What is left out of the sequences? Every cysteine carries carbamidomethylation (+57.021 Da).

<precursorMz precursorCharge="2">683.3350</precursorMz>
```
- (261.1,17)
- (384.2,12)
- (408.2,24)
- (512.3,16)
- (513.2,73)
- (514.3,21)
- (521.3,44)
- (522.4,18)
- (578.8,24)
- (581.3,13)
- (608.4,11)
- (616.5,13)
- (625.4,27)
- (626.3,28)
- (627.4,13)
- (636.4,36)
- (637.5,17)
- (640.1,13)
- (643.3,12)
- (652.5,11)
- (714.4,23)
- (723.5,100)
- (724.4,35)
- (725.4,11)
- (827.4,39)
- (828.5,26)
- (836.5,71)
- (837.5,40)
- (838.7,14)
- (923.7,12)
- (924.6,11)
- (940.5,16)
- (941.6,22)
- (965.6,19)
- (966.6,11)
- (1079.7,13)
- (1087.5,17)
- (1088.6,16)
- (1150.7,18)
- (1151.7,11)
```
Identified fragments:
y2+	261.1
y3+	408.2
y4+	521.3
y5+	636.4
y6+	723.5
y7+	836.5
y8+	965.6
y9+	1079.7
y10+	1150.7
b6+	643.3
b4-NH3+	384.2
b5-H2O+	512.3
b5-NH3+	513.2
b6-H2O+	625.4
b6-NH3+	626.3
b8-H2O+	827.4
b9-H2O+	940.5
b9-NH3+	941.6
b10-H2O+	1087.5
b5-NH3+ isotope	514.3
y4+ isotope	522.4
b6-NH3+ isotope	627.4
y5+ isotope	637.5
y6+ isotope	724.4
b8-H2O+ isotope	828.5
y7+ isotope	837.5
y8+ isotope	966.6
y10+ isotope	1151.7
Best match: QSANELSDLFNK (0.99)
Modifications: none
Molecular formula: C58H92N16O22
Mass error: -1.3 ppm
Explained intensity: 82%
Bond coverage: 9 of 11
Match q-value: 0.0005
Protein: High affinity transport system protein (mhp371, Q600T3)
Residues: 183-194
Species: Mesomycoplasma hyopneumoniae
Residues the ladder does not order: Q1-S2, N11-K12

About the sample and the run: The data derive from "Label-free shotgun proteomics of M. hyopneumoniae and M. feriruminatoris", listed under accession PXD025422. Species listed for the study: Mesomycoplasma hyopneumoniae 232 and Mycoplasma feriruminatoris. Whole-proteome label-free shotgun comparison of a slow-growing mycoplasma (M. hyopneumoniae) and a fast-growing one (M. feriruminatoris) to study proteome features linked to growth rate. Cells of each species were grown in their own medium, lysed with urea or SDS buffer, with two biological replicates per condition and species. Sample details: strain: 232; material: cells; medium: Hayflick medium without glucose with 0.5% sodium pyruvate; time: 48 h growth. Protease: trypsin. The instrument was LTQ Orbitrap Velos, and the fragmentation method was CID. The fragment scans are low resolution (about ±0.5 m/z).